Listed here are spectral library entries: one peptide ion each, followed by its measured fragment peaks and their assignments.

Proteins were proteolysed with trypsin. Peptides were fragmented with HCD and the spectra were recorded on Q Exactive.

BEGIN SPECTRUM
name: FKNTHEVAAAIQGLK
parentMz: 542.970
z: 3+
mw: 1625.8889
m/z (Th);height;ion
120.081;0.68;F immonium
129.066;0.04;
129.102;1.00;y(1)-H2O
130.050;0.03;
130.086;0.12;y(1)-NH3
131.081;0.04;
136.076;0.25;
141.066;0.05;
142.123;0.06;
143.081;0.05;
143.117;0.05;
147.113;0.15;y(1)
152.107;0.03;
155.118;0.04;
157.096;0.05;
157.133;0.05;
158.092;0.04;
159.076;0.09;
159.092;0.10;
167.081;0.05;
169.097;0.03;
169.133;0.05;
171.077;0.03;
171.112;0.03;
173.128;0.11;
175.119;0.22;
183.113;0.05;
183.149;0.04;
185.091;0.05;
185.129;0.03;
185.165;0.03;
186.088;0.04;
186.123;0.05;
187.072;0.07;
187.144;0.13;
191.117;0.04;
195.112;0.04;
197.128;0.06;
200.139;0.06;
201.123;0.14;
212.102;0.03;
213.086;0.05;
214.118;0.04;int(AAA)
215.139;0.08;
216.098;0.03;
218.149;0.04;
223.074;0.04;
226.119;0.06;
228.134;0.04;
229.117;0.05;
231.124;0.08;
233.095;0.04;
237.135;0.05;
239.113;0.05;
240.134;0.08;
242.150;0.05;int(VAA)
249.124;0.04;
254.151;0.03;
255.144;0.06;
261.090;0.05;
267.108;0.05;
272.171;0.06;
276.171;0.03;b(2)
277.118;0.04;
288.117;0.04;
288.204;0.03;
298.153;0.04;
299.171;0.05;int(IQG)
300.666;0.03;
315.173;0.03;
317.219;0.08;y(3)
322.187;0.03;
365.187;0.04;
371.242;0.03;
379.184;0.05;b(6)++
414.720;0.03;
427.269;0.04;y(4)-H2O
428.253;0.07;y(4)-NH3
429.180;0.03;
445.279;0.06;y(4)
463.692;0.05;
468.258;0.04;
472.697;0.05;
482.200;0.05;int(NTHE)
485.284;0.13;
499.298;0.21;
499.786;0.05;
534.793;0.05;
535.284;0.04;b(10)++
558.368;0.04;y(5)
598.369;0.03;
610.292;0.03;
628.318;0.04;b(5)
629.408;0.05;y(6)
636.359;0.15;
700.440;0.06;y(7)
764.455;0.07;
771.474;0.10;y(8)
870.542;0.04;y(9)
950.532;0.07;
END SPECTRUM
Confidence in the match: firm